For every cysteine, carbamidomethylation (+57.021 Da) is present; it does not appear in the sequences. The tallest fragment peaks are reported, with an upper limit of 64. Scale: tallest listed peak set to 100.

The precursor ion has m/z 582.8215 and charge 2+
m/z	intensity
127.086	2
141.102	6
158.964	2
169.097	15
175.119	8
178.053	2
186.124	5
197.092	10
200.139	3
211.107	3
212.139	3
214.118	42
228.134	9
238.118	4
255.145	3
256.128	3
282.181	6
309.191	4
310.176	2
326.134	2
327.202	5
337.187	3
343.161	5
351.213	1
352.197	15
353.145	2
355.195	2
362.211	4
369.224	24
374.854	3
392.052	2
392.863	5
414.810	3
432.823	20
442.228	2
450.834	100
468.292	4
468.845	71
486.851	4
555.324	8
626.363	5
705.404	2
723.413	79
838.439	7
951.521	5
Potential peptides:
1. VNLDPASVPPR	almost certain, 99%
Mods: none
Formula: C51H85N15O16
Calculated mass: 1163.6299 Da
Error: -1.2 ppm
Share of listed intensity explained: 55%
Cleavages seen: 8 of 10
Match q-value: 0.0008
Protein: Pro-epidermal growth factor (Egf, P07522)
Position in protein: 284-294
Stretches of unproven order: V1-N2
Annotated peaks: {"y(7)": 723.413, "b(2)": 214.118, "y(3)": 369.224, "y(3)-NH3": 352.197, "internal PA": 169.097, "b(2)-NH3": 197.092, "internal NL": 228.134, "y(5)": 555.324, "y(1)": 175.119, "y(8)": 838.439, "internal PA-CO": 141.102, "y(6)": 626.363, "y(9)": 951.521, "a(2)": 186.124, "internal NLD": 343.161, "b(3)": 327.202, "y(7) 2+": 362.211, "b(3)-H2O": 309.191, "internal PAS-H2O": 238.118, "y(4)": 468.292, "internal PAS": 256.128, "internal NL-CO": 200.139, "y(2)-NH3": 255.145, "y(7)-H2O": 705.404, "b(3)-NH3": 310.176, "internal PASV": 355.195, "b(4)": 442.228, "y(3)-H2O": 351.213}

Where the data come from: The origin of the sample is Rattus norvegicus. Sample details: method: nanoLC-MS/MS, data-dependent acquisition, label-free. The peptides come from proteins digested with trypsin.